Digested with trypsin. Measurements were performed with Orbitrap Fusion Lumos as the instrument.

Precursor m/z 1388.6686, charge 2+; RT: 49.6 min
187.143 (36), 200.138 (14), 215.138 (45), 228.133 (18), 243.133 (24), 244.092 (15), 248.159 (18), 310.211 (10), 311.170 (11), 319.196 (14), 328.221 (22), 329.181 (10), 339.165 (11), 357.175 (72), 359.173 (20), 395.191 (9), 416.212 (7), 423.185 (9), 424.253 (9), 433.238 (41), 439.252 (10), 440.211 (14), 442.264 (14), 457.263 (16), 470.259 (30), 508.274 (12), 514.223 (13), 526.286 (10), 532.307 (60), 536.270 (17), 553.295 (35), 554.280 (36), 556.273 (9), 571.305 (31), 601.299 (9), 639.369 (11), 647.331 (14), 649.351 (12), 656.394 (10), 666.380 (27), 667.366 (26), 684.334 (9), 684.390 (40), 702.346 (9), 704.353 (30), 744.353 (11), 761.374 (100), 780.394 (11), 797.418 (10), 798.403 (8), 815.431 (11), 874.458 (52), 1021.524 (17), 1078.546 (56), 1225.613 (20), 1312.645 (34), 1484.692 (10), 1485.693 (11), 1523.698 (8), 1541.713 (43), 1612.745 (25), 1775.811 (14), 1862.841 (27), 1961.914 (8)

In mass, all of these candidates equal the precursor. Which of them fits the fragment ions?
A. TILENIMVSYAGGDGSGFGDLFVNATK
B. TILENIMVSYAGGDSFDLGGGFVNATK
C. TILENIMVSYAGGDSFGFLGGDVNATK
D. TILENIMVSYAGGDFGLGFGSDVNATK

Candidate C.

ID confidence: firm, 99%
Fragment annotation:
761.374 y(8)
357.175 internal LEN
532.307 y(5)
1078.546 y(11)
874.458 y(9)
215.138 b(2)
1541.713 y(16)
433.238 y(4)
684.390 b(6)
187.143 a(2)
554.280 b(5)-NH3
553.295 b(5)-H2O
1312.645 y(13)
571.305 b(5)
470.259 internal ILEN
704.353 y(7)
666.380 b(6)-H2O
1862.841 y(19)
667.366 b(6)-NH3
1612.745 y(17)
243.133 internal LE
328.221 b(3)
1225.613 y(12)
359.173 internal NIM
228.133 internal NI
248.159 y(2)
1021.524 y(10)
457.263 b(4)
244.092 internal EN
647.331 y(6)
319.196 y(3)
200.138 internal NI-CO
1775.811 y(18)
1485.693 y(15) 13C
744.353 y(8)-NH3
815.431 b(7)
339.165 internal LEN-H2O
1484.692 y(15)
310.211 b(3)-H2O
656.394 a(6)
797.418 b(7)-H2O
439.252 b(4)-H2O
1961.914 y(20)
1523.698 y(16)-H2O
798.403 b(7)-NH3
416.212 y(4)-NH3